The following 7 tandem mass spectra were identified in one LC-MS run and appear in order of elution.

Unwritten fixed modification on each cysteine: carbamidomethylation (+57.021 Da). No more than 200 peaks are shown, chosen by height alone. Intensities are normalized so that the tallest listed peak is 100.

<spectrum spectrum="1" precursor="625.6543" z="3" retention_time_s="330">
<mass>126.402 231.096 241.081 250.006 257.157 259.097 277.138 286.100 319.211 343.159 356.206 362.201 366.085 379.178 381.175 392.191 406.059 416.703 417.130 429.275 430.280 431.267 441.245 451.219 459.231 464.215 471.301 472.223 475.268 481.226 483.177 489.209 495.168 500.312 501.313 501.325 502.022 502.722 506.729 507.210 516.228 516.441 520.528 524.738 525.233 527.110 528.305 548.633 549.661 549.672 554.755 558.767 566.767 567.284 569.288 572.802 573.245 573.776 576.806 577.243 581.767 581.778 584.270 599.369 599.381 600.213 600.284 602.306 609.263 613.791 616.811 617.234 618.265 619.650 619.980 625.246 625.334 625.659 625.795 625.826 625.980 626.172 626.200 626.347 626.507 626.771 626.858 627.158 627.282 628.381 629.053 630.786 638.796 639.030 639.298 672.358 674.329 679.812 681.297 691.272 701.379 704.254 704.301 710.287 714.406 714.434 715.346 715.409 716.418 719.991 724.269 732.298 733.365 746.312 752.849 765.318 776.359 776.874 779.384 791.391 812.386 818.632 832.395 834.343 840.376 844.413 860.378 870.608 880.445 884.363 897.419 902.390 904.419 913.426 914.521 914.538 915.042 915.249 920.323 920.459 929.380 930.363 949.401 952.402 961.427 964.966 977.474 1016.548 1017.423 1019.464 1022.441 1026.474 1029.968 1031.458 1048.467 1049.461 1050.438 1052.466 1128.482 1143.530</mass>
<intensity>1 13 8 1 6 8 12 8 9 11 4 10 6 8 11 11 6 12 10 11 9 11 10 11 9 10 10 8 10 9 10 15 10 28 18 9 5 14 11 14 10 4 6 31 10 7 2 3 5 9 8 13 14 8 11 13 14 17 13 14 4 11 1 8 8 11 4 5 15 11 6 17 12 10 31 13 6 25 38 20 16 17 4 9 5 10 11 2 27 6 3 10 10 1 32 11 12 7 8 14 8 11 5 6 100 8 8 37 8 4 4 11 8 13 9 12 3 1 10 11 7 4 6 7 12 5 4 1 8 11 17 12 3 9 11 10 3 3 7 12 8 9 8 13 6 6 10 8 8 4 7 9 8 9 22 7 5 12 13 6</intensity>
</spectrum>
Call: KESKEEETSIDVAGKPK, 90%
Matched intensity: 27%
Bonds covered: 9 of 16
Annotated peaks: y4 429.275 | y5 500.312 | y6 599.381 | y7 714.406 | y9 914.538 | y11^2+ 572.802 | b5 602.306 | b7 860.378 | b8 961.427 | b8^2+ 481.226 | b9 1048.467 | b9^2+ 524.738 | b11^2+ 638.796 | b8-18^2+ 472.223 | b9-17 1031.458 | b9-17^2+ 516.228 | b10-18 1143.530 | b12-17^2+ 679.812 | a7 832.395 | precursor-18^3+ 619.650 | precursor-17^3+ 619.980 | precursor^3+ 625.659 | internal-AGK 257.157 | internal-DVAG 343.159 | y5 M+1 501.313 | y7 M+1 715.409 | y7 M+2 716.418 | b9 M+1 1049.461

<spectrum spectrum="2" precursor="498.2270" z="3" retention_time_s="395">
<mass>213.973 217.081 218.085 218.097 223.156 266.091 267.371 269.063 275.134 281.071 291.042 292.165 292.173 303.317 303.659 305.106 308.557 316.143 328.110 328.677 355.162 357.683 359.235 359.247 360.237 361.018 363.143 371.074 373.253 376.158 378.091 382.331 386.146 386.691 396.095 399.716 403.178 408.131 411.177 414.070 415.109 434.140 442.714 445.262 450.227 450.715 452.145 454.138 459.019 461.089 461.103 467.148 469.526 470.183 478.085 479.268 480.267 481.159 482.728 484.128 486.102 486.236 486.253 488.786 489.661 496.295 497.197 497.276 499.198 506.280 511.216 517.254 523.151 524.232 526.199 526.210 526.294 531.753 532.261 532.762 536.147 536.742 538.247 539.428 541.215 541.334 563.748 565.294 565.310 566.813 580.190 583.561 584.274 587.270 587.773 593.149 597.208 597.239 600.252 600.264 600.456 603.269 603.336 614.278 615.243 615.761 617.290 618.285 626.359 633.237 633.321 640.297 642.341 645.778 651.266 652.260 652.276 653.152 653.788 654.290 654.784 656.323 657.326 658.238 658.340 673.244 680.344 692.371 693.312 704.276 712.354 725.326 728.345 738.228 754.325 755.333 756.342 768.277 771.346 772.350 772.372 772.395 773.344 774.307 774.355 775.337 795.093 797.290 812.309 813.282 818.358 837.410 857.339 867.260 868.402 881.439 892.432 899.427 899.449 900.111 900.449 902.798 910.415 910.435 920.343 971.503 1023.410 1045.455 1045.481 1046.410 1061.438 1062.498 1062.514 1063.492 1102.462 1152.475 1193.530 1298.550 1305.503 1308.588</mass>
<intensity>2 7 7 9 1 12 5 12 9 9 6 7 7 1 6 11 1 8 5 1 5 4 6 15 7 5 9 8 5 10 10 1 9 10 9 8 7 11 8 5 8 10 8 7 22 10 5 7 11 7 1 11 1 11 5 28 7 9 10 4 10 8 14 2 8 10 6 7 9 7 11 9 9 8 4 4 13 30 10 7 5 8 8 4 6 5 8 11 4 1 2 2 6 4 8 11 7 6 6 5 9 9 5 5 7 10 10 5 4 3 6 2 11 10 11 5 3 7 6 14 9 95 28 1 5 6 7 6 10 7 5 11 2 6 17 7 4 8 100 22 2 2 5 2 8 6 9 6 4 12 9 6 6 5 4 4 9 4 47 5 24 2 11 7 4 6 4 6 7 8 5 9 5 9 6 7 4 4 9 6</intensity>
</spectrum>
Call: SVDEYKDCHLAR, 99%
Matched intensity: 34%
Bonds covered: 7 of 11
Annotated peaks: y3 359.235 | y4 496.295 | y5 656.323 | y6 771.346 | y7 899.449 | y7^2+ 450.227 | y8 1062.498 | y8^2+ 531.753 | y10^2+ 653.788 | y4-17 479.268 | y6-17 754.325 | y7-18 881.439 | y8-17 1045.481 | y9-18^2+ 587.270 | y9-17^2+ 587.773 | b10-17^2+ 615.761 | b11-17^2+ 651.266 | internal-CHL 411.177 | internal-DCHL 526.199 | internal-KDCH 541.215 | y4-17 M+1 480.267 | y5 M+1 657.326 | y6-17 M+1 755.333 | y6-17 M+2 756.342 | y6 M+1 772.350 | y7 M+1 900.449

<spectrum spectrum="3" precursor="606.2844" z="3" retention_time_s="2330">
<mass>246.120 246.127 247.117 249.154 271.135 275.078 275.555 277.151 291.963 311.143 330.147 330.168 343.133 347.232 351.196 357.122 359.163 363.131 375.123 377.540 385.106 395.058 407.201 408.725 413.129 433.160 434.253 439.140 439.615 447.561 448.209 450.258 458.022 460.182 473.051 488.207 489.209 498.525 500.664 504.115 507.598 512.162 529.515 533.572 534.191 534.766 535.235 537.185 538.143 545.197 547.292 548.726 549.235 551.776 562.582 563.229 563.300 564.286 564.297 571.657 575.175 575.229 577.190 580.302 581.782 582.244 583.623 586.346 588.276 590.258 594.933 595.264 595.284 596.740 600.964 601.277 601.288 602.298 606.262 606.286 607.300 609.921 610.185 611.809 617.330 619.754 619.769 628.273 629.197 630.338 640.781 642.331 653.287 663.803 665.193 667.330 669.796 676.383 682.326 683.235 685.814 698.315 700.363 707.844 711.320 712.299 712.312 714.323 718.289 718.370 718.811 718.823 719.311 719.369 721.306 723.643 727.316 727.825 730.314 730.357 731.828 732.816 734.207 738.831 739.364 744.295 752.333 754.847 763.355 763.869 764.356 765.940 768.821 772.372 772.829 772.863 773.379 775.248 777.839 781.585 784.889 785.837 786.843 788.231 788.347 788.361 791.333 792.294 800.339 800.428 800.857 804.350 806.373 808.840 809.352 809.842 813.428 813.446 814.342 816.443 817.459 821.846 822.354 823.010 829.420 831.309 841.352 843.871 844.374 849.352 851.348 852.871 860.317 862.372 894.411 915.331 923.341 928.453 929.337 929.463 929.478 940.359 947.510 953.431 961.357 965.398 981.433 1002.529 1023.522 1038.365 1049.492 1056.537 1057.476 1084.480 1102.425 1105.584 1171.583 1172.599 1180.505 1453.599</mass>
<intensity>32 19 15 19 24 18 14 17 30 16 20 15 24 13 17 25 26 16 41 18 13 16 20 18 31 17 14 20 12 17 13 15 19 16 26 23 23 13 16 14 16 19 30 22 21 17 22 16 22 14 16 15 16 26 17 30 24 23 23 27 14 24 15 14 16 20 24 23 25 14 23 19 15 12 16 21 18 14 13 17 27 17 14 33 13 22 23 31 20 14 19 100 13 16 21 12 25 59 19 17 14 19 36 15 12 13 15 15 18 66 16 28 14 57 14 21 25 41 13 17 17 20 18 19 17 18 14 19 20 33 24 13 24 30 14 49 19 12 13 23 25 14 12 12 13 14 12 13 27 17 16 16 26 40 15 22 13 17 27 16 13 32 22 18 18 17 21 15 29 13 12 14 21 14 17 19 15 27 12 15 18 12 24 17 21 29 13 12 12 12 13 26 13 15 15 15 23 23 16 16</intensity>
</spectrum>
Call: CLEMNLQDHIESISK, 90%
Matched intensity: 12%
Bonds covered: 10 of 14
Annotated peaks: y3 347.232 | y4 434.253 | y5 563.300 | y6 676.383 | y7 813.446 | y8 928.453 | y9 1056.537 | y11^2+ 642.331 | y12^2+ 707.844 | y13^2+ 772.372 | y13-18^2+ 763.355 | y13-17^2+ 763.869 | b6-17 744.295 | b12-17 1453.599 | b12-17^2+ 727.316 | a2 246.127 | precursor^3+ 606.286 | y8 M+1 929.463

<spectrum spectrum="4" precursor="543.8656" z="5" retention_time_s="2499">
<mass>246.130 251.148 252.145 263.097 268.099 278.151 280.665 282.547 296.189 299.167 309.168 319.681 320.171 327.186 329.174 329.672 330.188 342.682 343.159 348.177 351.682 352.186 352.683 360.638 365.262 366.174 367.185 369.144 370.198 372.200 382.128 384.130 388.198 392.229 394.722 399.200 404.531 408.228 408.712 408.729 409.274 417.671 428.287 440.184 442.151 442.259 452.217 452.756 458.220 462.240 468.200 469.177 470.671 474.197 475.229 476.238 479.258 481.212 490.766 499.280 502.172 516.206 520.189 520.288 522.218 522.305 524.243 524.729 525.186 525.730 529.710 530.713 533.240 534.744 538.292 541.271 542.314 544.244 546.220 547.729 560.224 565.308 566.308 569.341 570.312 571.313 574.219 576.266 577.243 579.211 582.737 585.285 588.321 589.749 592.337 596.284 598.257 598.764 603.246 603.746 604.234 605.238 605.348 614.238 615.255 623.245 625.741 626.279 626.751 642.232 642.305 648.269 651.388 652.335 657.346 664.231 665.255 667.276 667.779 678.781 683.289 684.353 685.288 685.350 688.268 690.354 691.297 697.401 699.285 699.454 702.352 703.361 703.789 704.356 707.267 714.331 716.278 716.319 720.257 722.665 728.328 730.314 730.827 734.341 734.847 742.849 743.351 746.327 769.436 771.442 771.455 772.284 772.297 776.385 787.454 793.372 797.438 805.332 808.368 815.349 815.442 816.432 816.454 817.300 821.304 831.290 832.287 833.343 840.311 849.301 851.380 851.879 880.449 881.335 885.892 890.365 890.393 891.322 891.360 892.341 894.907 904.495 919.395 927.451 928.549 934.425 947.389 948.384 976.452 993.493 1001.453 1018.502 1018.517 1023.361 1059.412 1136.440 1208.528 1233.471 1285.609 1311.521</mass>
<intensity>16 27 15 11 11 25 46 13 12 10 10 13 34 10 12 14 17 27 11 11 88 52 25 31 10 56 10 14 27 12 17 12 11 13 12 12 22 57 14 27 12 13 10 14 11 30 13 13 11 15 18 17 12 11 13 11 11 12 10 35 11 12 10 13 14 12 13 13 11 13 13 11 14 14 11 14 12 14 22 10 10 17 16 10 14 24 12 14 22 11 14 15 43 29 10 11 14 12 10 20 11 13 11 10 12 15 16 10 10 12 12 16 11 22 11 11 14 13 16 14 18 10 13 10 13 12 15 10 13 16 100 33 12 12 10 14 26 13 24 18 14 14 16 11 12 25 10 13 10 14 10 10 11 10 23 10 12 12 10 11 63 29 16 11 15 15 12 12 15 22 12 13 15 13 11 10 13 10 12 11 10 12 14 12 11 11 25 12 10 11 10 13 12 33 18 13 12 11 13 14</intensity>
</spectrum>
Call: HLHSLNLLSSEGGSHEHDINFLMK, 90%
Matched intensity: 29%
Bonds covered: 13 of 23
Annotated peaks: y2 278.151 | y4 538.292 | y5 652.335 | y7 880.449 | y10^2+ 642.305 | y12^2+ 714.331 | y13^2+ 742.849 | b2 251.148 | b3 388.198 | b4 475.229 | b5 588.321 | b6 702.352 | b6^2+ 351.682 | b7 815.442 | b7^2+ 408.228 | y4-18 520.288 | y13-17^2+ 734.341 | y16-17^2+ 885.892 | b3-18 370.198 | b5-18 570.312 | b6-18 684.353 | b6-18^2+ 342.682 | b7-18 797.438 | b9-18^2+ 499.280 | b15-18^2+ 776.385 | a7 787.454 | internal-DIN 343.159 | internal-HDI 366.174 | internal-EHD 382.128 | internal-HSLN 452.217 | b6^2+ M+1 352.186 | b7^2+ M+1 408.729 | b6 M+1 703.361 | y13-17^2+ M+1 734.847 | y13^2+ M+1 743.351

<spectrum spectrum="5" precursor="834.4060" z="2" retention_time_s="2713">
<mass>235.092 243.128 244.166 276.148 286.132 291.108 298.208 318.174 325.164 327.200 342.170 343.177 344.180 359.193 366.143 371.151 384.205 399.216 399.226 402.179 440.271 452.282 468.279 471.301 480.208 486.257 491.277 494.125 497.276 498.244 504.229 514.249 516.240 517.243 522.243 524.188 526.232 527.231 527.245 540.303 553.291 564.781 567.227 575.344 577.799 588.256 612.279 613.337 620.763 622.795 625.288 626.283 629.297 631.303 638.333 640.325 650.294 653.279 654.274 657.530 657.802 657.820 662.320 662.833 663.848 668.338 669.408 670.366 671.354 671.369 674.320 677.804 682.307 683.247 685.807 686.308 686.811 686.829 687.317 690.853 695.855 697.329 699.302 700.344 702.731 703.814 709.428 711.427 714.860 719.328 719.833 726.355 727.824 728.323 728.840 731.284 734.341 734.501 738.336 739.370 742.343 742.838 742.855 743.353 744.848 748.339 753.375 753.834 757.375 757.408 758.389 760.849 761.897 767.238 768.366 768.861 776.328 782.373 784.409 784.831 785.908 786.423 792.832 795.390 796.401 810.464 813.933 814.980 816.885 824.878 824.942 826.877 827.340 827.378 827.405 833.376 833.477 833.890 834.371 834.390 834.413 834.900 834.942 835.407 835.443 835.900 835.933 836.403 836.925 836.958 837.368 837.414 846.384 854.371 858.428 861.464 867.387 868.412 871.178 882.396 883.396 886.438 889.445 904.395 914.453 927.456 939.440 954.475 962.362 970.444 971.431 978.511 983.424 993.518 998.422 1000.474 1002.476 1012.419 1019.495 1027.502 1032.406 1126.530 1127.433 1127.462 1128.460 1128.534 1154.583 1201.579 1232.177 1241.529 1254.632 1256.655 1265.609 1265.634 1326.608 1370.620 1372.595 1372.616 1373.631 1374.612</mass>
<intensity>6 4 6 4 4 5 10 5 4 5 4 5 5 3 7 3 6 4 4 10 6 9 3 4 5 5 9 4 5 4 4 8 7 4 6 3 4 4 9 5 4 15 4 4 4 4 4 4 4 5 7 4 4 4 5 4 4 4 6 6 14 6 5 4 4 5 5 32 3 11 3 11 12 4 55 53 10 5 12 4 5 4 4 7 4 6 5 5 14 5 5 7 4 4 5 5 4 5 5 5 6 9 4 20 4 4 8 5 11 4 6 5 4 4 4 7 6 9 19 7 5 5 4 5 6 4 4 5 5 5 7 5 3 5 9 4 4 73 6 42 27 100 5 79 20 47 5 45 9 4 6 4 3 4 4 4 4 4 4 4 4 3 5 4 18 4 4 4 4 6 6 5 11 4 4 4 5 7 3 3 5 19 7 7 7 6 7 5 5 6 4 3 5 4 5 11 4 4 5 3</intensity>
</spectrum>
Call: ALLPTDDFLGHEDPK, 99%
Matched intensity: 15%
Bonds covered: 8 of 14
Annotated peaks: y2 244.166 | y3 359.193 | y5 625.288 | y6 682.307 | y7 795.390 | y12 1370.620 | y12^2+ 685.807 | y13^2+ 742.343 | b3 298.208 | b7 726.355 | b13-18^2+ 703.814 | precursor^2+ 834.413 | y12^2+ M+1 686.308 | y12^2+ M+2 686.811 | y12^2+ M+3 687.317 | y13^2+ M+1 742.838
Likely co-fragmented peptide: NVQAEEMVEFSSGLK (2+), giving b3 342.170 | y5 491.277 | y10 1126.530 | y12 1326.608

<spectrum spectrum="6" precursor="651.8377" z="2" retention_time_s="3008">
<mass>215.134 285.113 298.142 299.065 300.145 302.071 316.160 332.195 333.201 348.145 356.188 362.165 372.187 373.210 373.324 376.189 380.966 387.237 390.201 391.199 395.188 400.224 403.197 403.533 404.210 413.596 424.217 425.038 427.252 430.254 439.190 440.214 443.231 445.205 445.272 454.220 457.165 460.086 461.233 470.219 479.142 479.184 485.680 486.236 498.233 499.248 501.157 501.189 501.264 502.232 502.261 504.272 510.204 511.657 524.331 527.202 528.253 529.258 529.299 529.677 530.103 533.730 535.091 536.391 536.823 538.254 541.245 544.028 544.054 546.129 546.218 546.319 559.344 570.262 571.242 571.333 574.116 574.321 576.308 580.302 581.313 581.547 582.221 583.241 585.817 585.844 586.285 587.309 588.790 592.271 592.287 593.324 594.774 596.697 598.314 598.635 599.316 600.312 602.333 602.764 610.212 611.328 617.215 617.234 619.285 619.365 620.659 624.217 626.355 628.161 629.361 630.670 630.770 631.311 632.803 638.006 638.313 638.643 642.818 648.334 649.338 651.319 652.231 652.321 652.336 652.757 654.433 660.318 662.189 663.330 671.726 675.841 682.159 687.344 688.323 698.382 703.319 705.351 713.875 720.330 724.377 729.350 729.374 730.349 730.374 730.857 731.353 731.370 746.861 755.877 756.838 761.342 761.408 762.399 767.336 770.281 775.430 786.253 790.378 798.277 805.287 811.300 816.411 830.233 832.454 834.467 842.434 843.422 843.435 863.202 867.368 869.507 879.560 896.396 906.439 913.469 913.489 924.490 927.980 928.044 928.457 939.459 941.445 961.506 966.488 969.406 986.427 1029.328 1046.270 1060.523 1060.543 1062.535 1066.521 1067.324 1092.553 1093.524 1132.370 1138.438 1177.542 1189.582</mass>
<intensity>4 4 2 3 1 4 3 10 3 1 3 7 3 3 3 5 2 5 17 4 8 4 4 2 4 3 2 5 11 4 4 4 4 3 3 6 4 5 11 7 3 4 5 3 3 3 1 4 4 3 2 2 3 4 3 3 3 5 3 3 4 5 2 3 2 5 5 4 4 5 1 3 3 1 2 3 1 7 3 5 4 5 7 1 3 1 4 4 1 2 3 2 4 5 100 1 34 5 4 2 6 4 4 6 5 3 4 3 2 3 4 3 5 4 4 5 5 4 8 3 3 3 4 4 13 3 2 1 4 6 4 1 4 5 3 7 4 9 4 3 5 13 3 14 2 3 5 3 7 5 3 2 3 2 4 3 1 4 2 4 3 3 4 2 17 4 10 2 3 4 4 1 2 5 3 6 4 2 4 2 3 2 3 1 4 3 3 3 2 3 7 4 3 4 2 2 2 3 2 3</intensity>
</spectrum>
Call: LEFALMPPAEGK, 99%
Matched intensity: 30%
Bonds covered: 8 of 11
Annotated peaks: y4 404.210 | y5 501.264 | y6 598.314 | y7 729.350 | y8 842.434 | y9 913.489 | y10 1060.543 | y11 1189.582 | b3 390.201 | b4 461.233 | b5 574.321 | b6 705.351 | y6-18 580.302 | y11-18^2+ 586.285 | b3-18 372.187 | b4-18 443.231 | b6-18 687.344 | a2 215.134 | precursor-18^2+ 642.818 | internal-FAL 332.195 | internal-PPAE 395.188 | internal-FAL M+1 333.201 | y6 M+1 599.316 | y8 M+1 843.435

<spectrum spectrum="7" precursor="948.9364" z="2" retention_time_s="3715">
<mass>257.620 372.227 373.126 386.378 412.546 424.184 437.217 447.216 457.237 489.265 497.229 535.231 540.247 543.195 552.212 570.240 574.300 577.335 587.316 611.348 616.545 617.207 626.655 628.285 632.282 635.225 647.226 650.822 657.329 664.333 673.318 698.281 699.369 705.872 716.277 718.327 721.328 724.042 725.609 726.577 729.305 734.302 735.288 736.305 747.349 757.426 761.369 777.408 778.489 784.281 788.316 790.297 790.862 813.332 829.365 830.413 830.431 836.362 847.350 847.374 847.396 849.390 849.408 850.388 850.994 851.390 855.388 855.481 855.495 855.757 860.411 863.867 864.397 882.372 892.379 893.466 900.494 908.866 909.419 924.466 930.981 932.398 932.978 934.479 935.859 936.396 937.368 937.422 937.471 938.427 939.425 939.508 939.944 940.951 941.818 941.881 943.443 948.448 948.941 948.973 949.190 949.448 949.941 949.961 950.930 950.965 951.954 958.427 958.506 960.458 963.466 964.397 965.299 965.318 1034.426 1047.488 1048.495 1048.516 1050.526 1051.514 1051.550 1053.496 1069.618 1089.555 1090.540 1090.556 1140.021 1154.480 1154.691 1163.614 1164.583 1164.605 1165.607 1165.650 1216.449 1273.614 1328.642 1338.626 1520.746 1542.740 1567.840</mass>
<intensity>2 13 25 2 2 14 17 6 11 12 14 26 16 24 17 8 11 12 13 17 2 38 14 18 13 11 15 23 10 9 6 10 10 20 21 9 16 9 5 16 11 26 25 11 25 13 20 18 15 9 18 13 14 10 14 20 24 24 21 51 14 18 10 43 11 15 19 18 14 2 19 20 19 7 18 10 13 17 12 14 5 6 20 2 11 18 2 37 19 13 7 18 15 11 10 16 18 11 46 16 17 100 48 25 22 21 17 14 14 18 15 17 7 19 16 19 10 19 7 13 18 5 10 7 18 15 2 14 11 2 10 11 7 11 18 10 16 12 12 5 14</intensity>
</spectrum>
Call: FDGGEEVLISGEFNDLR, 90%
Matched intensity: 17%
Bonds covered: 6 of 16
Annotated peaks: y5 664.333 | y8 937.422 | y13 1520.746 | b6 635.225 | b8 847.374 | b9 960.458 | b10 1047.488 | b7-18 716.277 | b8-18 829.365 | precursor-18^2+ 939.944 | precursor^2+ 948.941 | y8 M+1 938.427 | y8 M+2 939.425 | precursor^2+ M+1 949.448 | b10 M+1 1048.495

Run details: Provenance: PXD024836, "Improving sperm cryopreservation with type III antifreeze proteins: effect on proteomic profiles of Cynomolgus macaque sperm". Recorded for this sample: organism: Macaca fascicularis; material: sperm. Peptides were generated by digestion with trypsin. The mass spectrometer used for acquisition was timsTOF Pro.